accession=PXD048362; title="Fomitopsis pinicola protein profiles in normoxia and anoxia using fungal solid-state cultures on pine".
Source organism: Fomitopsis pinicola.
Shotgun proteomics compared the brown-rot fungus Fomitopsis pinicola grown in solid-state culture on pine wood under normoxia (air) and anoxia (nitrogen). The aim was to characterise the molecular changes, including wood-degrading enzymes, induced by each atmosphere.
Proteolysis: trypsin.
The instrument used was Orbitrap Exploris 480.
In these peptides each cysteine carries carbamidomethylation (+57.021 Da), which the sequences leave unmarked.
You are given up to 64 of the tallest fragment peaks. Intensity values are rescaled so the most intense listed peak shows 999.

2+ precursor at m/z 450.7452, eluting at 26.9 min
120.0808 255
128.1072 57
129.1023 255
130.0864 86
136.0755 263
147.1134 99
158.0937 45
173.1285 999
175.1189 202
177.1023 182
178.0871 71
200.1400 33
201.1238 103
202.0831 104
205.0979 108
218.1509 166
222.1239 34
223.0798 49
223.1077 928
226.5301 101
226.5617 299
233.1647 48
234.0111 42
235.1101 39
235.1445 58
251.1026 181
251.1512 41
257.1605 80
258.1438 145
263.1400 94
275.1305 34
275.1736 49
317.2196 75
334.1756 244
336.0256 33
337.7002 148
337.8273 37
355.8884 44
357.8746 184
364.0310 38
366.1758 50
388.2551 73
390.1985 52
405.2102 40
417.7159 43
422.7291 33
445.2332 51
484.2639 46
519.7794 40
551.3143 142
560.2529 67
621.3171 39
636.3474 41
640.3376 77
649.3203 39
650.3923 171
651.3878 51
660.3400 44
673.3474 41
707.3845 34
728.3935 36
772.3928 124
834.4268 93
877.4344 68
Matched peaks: 223.1077 a2+, 136.0755 Y immonium, 129.1023 y1-H2O+, 334.1756 VYA internal, 251.1026 b2+, 650.3923 y6+, 218.1509 y2+, 551.3143 y5+, 201.1238 y2-NH3+, 147.1134 y1+, 130.0864 y1-NH3+, 317.2196 y3+, 388.2551 y4+, 200.1400 y2-H2O+
What it could be:
- SYVYAVAK [almost certain, 99%]
Mods: none | Calculated monoisotopic mass: 899.4753 Da | Matched intensity: 37% | Bond coverage: 6 of 7 | Observed mass: 899.476 Da | Residues whose order the peaks leave open: S1-Y2